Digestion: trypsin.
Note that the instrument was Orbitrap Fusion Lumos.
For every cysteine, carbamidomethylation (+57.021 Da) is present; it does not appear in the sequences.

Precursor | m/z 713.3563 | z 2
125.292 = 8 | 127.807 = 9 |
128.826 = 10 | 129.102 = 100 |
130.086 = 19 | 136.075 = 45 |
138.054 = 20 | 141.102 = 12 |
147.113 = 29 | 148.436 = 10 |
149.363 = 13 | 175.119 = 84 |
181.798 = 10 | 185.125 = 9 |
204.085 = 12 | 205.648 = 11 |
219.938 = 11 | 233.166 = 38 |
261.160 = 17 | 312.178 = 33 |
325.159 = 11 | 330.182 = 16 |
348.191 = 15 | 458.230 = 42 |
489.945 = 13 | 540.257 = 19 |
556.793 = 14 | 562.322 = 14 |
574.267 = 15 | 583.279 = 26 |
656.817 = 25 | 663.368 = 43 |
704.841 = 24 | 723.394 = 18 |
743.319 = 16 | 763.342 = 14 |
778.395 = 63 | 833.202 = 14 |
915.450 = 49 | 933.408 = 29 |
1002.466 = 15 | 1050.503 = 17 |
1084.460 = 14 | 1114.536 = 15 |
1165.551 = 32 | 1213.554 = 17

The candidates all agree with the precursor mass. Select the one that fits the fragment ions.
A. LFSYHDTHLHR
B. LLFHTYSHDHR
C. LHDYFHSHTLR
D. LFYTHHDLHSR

A fits best. Ion types: b and y; matched: 14 for A, 4 for B, 2 for C and 6 for D.

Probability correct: 99%
Fragment assignments:
m/z 136.075: immonium Y
m/z 175.119: y1
m/z 233.166: a2
m/z 261.160: b2
m/z 312.178: y2
m/z 330.182: b3-H2O
m/z 348.191: b3
m/z 458.230: y7++
m/z 562.322: y4
m/z 574.267: y9-H2O++
m/z 583.279: y9++
m/z 656.817: y10++
m/z 663.368: y5
m/z 704.841: precursor-NH3++
m/z 763.342: b6
m/z 778.395: y6
m/z 915.450: y7
m/z 1114.536: b9
m/z 1165.551: y9